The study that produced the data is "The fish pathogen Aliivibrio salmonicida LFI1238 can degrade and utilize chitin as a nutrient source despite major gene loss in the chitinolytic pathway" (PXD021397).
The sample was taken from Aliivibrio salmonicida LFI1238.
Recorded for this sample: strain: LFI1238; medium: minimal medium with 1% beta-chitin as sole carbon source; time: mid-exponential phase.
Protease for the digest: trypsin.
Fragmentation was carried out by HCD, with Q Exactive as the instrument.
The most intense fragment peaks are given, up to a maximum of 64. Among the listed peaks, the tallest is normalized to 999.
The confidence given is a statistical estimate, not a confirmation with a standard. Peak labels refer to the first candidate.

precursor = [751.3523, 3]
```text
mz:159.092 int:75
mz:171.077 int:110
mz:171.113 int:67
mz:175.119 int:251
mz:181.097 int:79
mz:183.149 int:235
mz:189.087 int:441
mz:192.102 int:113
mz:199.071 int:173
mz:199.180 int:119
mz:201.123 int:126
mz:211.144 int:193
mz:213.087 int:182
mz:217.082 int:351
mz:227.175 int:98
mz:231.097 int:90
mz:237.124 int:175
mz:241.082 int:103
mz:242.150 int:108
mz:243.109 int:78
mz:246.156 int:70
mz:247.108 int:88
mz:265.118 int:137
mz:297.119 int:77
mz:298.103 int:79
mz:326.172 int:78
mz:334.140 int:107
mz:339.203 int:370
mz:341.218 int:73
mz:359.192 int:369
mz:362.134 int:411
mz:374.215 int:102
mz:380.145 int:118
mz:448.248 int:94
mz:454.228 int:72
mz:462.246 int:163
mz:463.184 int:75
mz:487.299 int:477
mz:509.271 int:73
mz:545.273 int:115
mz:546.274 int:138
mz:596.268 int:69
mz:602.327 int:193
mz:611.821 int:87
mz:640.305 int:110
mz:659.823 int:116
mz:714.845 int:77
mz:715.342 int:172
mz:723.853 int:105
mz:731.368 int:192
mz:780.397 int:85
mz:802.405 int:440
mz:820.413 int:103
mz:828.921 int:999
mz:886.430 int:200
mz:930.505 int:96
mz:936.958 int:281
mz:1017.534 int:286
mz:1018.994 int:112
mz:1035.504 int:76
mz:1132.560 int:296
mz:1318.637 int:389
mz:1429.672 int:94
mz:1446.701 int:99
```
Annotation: y1 +R 175.12, y3 +AQ 374.22, y4 +L 487.30, y5 +D 602.33, y6 +E 731.37, y7 +A 802.41, y8 +K 930.51, y9 +S 1017.53, y9++ 509.27, y10 +D 1132.56, y11 +W 1318.64, y11++ 659.82, y12 +Q 1446.70, y12++ 723.85, y13++ +L 780.40, y14++ +P 828.92, y15++ +D 886.43, y16++ +T 936.96, b2 +DT 217.08, b3 +Y 380.15, y12-NH3 1429.67, y12-H2O++ 714.85, y12-NH3++ 715.34, y14-NH3++ 820.41, b2-H2O 199.07, b3-H2O 362.13, b4-H2O 463.18, a2 189.09, internal PL-CO 183.15, internal PL 211.14, internal DP 213.09, internal TY-CO 237.12, internal LQ 242.15, internal TY-H2O 247.11, internal TY 265.12, internal DPL 326.17, internal PLQ 339.20, internal DPLQ 454.23, internal PLQWD 640.31, W immonium 159.09
Potential peptides:
#1 DTYTDPLQWDSKAEDLAQR	secure
Modified residues: none
Formula: C97H146N26O36
Calculated mass: 2251.0393 Da
Precursor mass error: -1.9 ppm
Intensity explained: 77%
Bond coverage: 16 of 18
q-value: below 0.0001
Source protein: Phosphoenolpyruvate carboxykinase (ATP) (pckA, B6EGP7)
Protein's organism: Aliivibrio salmonicida
Neutral mass: 2251.035 Da
Stretches of unproven order: D1-T2, A17-Q18